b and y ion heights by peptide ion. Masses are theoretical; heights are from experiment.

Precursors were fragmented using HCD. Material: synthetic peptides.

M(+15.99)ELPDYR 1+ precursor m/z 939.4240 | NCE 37
663.346 = 23 [y5] / 550.262 = 6 [y4] / 390.169 = 4 [b3] / 338.182 = 100 [y2] / 175.119 = 9 [y1]

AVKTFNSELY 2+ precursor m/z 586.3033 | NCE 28
1001.494 = 29 [y8] / 990.525 = 41 [b9] / 877.441 = 94 [b8] / 873.399 = 2 [y7] / 661.367 = 12 [b6] / 547.324 = 5 [b5]
495.766 = 4 [b9++] / 439.224 = 12 [b8++] / 424.208 = 2 [y3] / 400.255 = 5 [b4] / 374.703 = 4 [b7++] / 299.208 = 3 [b3]
295.165 = 67 [y2] / 182.081 = 100 [y1] / 171.113 = 14 [b2]

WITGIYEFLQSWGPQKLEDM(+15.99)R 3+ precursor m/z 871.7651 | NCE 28
1490.706 = 3 [y12] / 1362.647 = 4 [y11] / 1214.104 = 5 [y20++] / 1157.562 = 100 [y19++] / 1107.038 = 28 [y18++] / 1089.536 = 9 [y9]
1078.528 = 7 [y17++] / 1032.514 = 3 [y8] / 1021.986 = 50 [y16++] / 940.454 = 15 [y15++] / 875.933 = 12 [y14++] / 863.430 = 3 [b7]
807.403 = 3 [y6] / 802.398 = 7 [y13++] / 745.856 = 3 [y12++] / 681.827 = 4 [y11++] / 679.308 = 2 [y5] / 571.324 = 6 [b5]
566.224 = 3 [y4] / 545.271 = 4 [y9++] / 516.761 = 3 [y8++] / 458.240 = 13 [b4] / 437.181 = 2 [y3] / 404.205 = 2 [y6++]
401.218 = 12 [b3] / 322.154 = 21 [y2] / 300.171 = 34 [b2] / 175.119 = 1 [y1]